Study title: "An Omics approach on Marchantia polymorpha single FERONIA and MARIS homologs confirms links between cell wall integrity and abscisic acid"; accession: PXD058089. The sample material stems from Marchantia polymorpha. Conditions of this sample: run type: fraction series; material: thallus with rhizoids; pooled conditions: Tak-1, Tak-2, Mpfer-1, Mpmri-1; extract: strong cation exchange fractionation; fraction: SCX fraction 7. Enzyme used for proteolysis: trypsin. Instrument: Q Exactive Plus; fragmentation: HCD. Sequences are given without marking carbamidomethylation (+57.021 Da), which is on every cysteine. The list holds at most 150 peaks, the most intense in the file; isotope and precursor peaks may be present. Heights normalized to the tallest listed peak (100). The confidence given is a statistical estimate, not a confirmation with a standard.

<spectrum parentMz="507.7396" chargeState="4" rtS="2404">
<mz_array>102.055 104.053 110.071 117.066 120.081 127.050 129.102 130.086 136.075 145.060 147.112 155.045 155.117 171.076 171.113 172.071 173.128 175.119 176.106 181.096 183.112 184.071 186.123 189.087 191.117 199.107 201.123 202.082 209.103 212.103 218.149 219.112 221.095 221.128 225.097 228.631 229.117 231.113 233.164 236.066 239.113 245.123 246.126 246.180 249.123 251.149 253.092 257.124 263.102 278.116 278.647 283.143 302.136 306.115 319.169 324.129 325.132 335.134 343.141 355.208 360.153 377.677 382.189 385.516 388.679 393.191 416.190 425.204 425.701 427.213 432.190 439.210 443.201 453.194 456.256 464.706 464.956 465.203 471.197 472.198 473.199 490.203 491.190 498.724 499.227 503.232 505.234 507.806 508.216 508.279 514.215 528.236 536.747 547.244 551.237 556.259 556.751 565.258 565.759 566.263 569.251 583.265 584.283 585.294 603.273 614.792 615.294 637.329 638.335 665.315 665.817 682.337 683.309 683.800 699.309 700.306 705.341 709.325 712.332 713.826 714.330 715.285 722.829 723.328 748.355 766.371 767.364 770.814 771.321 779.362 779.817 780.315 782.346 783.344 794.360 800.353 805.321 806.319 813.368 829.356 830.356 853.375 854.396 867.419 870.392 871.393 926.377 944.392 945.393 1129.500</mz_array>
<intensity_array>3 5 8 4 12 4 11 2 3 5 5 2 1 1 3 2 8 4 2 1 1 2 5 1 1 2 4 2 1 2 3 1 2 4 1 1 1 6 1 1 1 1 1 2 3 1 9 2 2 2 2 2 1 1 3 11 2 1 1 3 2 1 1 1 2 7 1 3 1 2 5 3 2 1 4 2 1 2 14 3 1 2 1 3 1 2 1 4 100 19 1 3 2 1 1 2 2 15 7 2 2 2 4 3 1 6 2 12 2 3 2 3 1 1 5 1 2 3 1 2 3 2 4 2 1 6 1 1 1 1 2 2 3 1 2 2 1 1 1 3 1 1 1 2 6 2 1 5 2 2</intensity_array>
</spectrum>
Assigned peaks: imm E 102.055 | imm H 110.071 | imm F 120.081 | b2++ 127.050 | y1-H2O 129.102 | y1-NH3 130.086 | y1 147.112 | GK internal 186.123 | AF-CO internal 191.117 | y2-NH3 201.123 | HA internal 209.103 | y2 218.149 | AF internal 219.112 | a2 225.097 | y4++ 228.631 | ID internal 229.117 | TH internal 239.113 | b2 253.092 | b3-H2O 306.115 | b3 324.129 | b3 isotope 325.132 | y3 355.208 | a4 443.201 | y4 456.256 | b4 471.197 | b4 isotope 472.198 | b4 2nd isotope 473.199 | parent-H2O++++ 503.232 | y9-NH3++ 528.236 | y9++ 536.747 | y10++ 565.258 | y10++ isotope 565.759 | y10++ 2nd isotope 566.263 | b5 584.283 | y5 585.294 | y11++ 614.792 | y11++ isotope 615.294 | y12++ 665.315 | y12++ isotope 665.817 | b6 699.309 | y13-H2O++ 713.826 | y13-H2O++ isotope 714.330 | y13++ 722.829 | y13++ isotope 723.328 | b7-H2O 782.346 | b7-H2O isotope 783.344 | b7 800.353 | y8-H2O 926.377 | y8 944.392 | y8 isotope 945.393 | y10 1129.500
Suggested sequence: DHAFIDTVGKDDEETHAK
Confidence in the match: 99%
Modifications: none
Precursor error: +3.0 ppm
Share of listed intensity explained: 37%
Bonds covered: 14 of 17
Residues the ladder does not order: D1-H2, D11-E13